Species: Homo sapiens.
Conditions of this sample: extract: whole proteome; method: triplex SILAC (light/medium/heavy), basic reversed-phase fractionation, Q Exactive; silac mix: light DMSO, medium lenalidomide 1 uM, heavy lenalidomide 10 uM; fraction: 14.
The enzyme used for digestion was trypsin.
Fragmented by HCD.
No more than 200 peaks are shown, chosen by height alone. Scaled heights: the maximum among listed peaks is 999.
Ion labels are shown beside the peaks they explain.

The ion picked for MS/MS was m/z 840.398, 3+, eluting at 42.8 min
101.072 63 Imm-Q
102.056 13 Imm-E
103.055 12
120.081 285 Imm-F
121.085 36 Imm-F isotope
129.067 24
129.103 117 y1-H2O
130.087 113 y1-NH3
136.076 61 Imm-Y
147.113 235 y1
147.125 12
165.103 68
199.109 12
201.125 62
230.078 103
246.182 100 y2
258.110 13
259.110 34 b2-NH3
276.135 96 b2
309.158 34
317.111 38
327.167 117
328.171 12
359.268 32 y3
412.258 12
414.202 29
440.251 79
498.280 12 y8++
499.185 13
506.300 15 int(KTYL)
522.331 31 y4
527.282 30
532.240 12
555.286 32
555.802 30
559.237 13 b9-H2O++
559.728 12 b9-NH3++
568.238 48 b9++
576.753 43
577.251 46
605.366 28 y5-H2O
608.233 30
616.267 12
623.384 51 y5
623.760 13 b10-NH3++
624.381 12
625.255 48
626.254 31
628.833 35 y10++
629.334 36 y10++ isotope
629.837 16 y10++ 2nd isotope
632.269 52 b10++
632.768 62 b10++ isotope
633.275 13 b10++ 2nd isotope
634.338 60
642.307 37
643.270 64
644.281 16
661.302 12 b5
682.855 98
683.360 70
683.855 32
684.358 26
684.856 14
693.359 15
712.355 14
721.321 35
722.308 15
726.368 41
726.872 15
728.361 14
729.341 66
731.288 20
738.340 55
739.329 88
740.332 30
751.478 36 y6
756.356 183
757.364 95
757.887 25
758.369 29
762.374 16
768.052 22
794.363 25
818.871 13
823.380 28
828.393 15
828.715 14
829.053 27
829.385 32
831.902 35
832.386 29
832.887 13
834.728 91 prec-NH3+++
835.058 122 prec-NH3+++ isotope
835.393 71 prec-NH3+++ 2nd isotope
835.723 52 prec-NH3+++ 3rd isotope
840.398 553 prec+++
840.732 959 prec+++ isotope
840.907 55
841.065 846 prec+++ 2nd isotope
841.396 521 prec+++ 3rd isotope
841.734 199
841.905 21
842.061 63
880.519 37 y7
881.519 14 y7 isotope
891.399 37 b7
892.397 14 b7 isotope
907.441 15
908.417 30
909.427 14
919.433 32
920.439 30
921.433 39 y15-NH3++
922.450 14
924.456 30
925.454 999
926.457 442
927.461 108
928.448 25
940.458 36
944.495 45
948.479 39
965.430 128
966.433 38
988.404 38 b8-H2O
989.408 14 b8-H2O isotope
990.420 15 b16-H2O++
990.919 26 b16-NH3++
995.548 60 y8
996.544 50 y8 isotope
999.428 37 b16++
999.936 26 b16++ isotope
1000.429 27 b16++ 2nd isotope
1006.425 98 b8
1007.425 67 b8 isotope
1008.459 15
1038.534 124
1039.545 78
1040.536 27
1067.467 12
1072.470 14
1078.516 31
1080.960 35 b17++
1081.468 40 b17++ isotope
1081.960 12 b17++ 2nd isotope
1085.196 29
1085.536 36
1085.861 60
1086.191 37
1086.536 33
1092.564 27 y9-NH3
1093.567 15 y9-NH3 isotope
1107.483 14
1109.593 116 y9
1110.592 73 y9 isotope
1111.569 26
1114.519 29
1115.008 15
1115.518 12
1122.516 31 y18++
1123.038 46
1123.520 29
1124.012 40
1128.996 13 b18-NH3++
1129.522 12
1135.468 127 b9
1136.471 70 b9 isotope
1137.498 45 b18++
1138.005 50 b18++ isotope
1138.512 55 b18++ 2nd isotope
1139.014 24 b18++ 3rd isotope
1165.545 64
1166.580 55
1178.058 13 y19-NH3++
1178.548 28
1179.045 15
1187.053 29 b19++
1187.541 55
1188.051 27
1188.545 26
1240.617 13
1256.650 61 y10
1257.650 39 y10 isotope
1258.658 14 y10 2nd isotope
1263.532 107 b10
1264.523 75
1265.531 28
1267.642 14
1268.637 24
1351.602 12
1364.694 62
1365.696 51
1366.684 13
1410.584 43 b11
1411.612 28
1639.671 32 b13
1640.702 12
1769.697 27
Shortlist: {"FQNDRTEDEQFNDEKTYLVK": "99%"}
Modified residues: none | Monoisotopic mass: 2518.1612 Da | Explained intensity: 52% | Order not fixed by the main ion series: F1-Q2, N3-R5, T6-E7